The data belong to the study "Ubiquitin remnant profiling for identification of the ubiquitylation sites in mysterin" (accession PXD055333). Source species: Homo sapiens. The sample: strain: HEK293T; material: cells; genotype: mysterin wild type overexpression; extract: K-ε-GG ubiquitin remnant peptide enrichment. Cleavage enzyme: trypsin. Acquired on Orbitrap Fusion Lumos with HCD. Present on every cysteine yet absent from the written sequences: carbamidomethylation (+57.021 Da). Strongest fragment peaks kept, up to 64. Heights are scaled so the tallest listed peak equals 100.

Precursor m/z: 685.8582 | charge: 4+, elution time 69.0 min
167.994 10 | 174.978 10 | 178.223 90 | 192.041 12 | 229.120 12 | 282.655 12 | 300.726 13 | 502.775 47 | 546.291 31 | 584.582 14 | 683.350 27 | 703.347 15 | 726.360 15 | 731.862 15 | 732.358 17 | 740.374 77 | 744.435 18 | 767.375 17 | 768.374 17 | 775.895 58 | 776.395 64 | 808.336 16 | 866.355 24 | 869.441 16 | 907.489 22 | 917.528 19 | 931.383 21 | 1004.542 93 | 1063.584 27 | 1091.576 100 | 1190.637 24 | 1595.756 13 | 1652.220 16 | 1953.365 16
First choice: IDSK[GG]LGHVVMGNNAVSPYQQVIEK
Estimated confidence: good
Mods: a diglycine remnant of ubiquitin on K4
Formula: C119H194N34O38S
Calculated monoisotopic mass: 2739.4014 Da
Precursor mass error: +0.8 ppm
Backbone bonds with an ion: 9 of 23
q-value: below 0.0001
Order not shown by the fragments: I1-D2, S3-V9, M10-N12, Q19-K24
Ion assignments:
229.12 b2
502.78 y8++
546.29 y9++
683.35 b12++
731.86 b13-NH3++
732.36 b13-NH3++ M+1
740.37 b13++
744.44 y6
767.38 b14-NH3++
775.90 b14++
776.40 b14++ M+1
907.49 y7
1004.54 y8
1063.58 b9
1091.58 y9
1190.64 y10